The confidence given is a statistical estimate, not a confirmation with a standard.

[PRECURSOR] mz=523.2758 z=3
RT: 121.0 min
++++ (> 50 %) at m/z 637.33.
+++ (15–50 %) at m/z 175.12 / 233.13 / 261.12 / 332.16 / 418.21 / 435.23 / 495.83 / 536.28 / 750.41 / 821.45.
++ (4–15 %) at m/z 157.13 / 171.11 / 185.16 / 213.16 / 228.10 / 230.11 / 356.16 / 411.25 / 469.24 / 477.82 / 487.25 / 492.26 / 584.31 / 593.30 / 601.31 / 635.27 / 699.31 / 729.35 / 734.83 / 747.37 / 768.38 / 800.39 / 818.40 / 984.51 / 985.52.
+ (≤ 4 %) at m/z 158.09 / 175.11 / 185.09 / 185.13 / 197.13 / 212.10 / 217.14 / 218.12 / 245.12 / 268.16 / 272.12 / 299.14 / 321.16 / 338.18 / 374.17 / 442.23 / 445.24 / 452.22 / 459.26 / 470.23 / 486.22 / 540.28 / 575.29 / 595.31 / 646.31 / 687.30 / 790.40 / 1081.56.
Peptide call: SGTQLPYAITTPYR
Estimated probability: 0.99
Modified residues: none | Formula: C71H110N18O22 | Calculated monoisotopic mass: 1566.8042 Da | Mass error: +0.9 ppm | Explained intensity: 72% | Bonds covered: 10 of 13 | Species: Pseudomonas aeruginosa | Neutral mass: 1566.806 Da
Explained peaks:
- y5, 637.33
- y3, 435.23
- y4, 536.28
- y1, 175.12
- PY-CO internal, 233.13
- PY internal, 261.12
- y3-NH3, 418.21
- y6, 750.41
- y7, 821.45
- PYA internal, 332.16
- b5, 487.25
- b5-H2O, 469.24
- b4-H2O, 356.16
- b8, 818.40
- AI-CO internal, 157.13
- b7, 747.37
- b6, 584.31
- b8-H2O, 800.39
- TQ internal, 230.11
- y8, 984.51
- b7-H2O, 729.35
- b3-H2O, 228.10
- b4, 374.17
- y2, 338.18
- a8, 790.40
- AI internal, 185.13
- y9, 1081.56
- y3 2+, 218.12
- TQ-H2O internal, 212.10
- y1-NH3, 158.09
- b5-NH3, 470.23
- a5, 459.26
- y2-NH3, 321.16

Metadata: The specimen is from Pseudomonas aeruginosa PAO1. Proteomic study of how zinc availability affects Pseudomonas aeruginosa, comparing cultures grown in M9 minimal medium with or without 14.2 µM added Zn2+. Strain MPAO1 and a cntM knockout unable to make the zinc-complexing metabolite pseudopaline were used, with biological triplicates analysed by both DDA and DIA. Recorded for this sample: material: cells; medium: M9 minimal medium; time: 16 h (mid-log phase). Protease: trypsin. Data were collected on Q Exactive.